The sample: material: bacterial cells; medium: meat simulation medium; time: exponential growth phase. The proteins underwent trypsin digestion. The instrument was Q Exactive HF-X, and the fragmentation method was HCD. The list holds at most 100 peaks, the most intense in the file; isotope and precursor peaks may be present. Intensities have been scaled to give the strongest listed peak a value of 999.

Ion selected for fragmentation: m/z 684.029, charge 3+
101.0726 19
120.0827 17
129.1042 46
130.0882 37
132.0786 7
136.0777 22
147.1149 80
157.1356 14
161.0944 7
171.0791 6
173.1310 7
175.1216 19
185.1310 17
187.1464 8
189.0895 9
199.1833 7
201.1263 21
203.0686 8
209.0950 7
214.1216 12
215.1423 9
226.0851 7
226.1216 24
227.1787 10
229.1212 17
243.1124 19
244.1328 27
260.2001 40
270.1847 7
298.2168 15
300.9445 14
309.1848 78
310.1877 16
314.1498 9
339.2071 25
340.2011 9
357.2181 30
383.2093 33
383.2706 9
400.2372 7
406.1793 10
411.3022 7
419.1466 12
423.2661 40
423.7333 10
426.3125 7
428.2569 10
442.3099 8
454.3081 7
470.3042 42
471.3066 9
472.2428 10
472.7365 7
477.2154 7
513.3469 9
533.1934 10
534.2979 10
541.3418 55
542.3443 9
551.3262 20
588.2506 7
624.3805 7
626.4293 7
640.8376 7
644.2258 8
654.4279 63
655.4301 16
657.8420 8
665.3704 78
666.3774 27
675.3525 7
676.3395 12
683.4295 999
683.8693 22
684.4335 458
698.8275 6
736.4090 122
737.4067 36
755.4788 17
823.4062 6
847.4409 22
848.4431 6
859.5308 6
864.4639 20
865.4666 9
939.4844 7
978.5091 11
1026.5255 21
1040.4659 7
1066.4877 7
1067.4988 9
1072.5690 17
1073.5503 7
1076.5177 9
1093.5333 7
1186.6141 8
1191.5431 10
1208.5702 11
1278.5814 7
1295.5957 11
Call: DKLLALTSDDNQANQYLK, 0.99
Modified residues: none
Monoisotopic mass: 2049.0378 Da
Explained intensity: 40%
Measured neutral mass: 2049.065 Da
Residues the ladder does not order: D1-K2
Marked peaks: 101.0726 is Imm-Q, 129.1042 is y1-H2O, 130.0882 is y1-NH3, 136.0777 is Imm-Y, 147.1149 is y1, 157.1356 is LA-CO internal, 161.0944 is TS-CO internal, 171.0791 is TS-H2O internal, 185.1310 is LA internal, 187.1464 is LT-CO internal, 189.0895 is TS internal, 199.1833 is LL-CO internal, 203.0686 is SD internal, 215.1423 is LT internal, 226.1216 is b2-H2O, 227.1787 is LL internal, 243.1124 is NQ internal, 244.1328 is b2, 260.2001 is y2, 298.2168 is LLA internal, 314.1498 is NQA internal, 339.2071 is b3-H2O, 357.2181 is b3, 406.1793 is NQY internal, 411.3022 is LLAL internal, 419.1466 is TSDD internal, 423.2661 is y3, 426.3125 is KLLA internal, 442.3099 is a4, 470.3042 is b4, 471.3066 is b4 M+1, 477.2154 is ANQY internal, 513.3469 is a5, 534.2979 is y4-NH3, 541.3418 is b5, 542.3443 is b5 M+1, 551.3262 is y4, 626.4293 is a6, 654.4279 is b6, 655.4301 is b6 M+1, 657.8420 is b12++, 665.3704 is y5, 666.3774 is y5 M+1, 698.8275 is y12++, 736.4090 is y6, 737.4067 is y6 M+1, 755.4788 is b7, 847.4409 is y7-NH3, 848.4431 is y7-NH3 M+1, 864.4639 is y7, 865.4666 is y7 M+1, 978.5091 is y8, 1072.5690 is b10, 1076.5177 is y9-NH3, 1093.5333 is y9, 1186.6141 is b11, 1191.5431 is y10-NH3, 1208.5702 is y10, 1278.5814 is y11-NH3, 1295.5957 is y11